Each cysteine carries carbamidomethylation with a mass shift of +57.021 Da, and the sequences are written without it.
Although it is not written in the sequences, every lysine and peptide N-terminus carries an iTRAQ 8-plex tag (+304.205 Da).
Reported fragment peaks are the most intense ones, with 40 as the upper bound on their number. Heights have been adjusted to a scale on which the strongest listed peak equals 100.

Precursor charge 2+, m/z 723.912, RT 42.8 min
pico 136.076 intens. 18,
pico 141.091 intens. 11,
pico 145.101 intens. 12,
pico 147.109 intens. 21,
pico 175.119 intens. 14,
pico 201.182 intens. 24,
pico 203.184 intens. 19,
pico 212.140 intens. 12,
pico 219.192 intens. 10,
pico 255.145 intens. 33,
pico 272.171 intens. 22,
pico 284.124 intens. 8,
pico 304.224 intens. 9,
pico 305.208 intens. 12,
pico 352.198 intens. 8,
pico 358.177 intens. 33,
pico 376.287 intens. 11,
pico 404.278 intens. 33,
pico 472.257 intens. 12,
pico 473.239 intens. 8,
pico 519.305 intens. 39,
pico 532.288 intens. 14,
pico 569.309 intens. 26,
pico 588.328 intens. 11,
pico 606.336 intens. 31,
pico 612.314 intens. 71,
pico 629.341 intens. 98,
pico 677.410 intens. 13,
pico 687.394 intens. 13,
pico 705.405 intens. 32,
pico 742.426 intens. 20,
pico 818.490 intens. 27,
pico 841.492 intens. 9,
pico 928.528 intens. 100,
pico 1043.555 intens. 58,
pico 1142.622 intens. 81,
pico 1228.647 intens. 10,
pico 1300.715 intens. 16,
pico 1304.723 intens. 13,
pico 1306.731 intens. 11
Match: VDSVIPPYPR
Match confidence: confident
Modifications: only the fixed ones | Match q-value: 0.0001 | Measured neutral mass: 1445.809 Da | Residues whose order the peaks leave open: P7-Y8
Fragment annotation:
Y immonium	136.076
y1	175.119
y2-NH3	255.145
y2	272.171
internal PPY	358.177
a1	376.287
b1	404.278
b2	519.305
y4	532.288
b3-H2O	588.328
b3	606.336
y5-NH3	612.314
y5	629.341
a4	677.410
b4-H2O	687.394
b4	705.405
y6	742.426
b5	818.490
y7	841.492
y8	928.528
y9	1043.555

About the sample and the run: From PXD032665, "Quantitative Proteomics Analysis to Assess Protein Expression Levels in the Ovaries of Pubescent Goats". Sample source (organism): Capra hircus. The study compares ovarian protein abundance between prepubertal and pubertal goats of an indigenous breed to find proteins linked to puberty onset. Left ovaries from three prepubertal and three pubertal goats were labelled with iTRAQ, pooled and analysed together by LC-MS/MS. Recorded for this sample: strain: Anhui white goat; material: ovary; itraq mix: prepubertal and pubertal ovaries. The protein sample was treated with trypsin for digestion. MS/MS acquired on Q Exactive HF.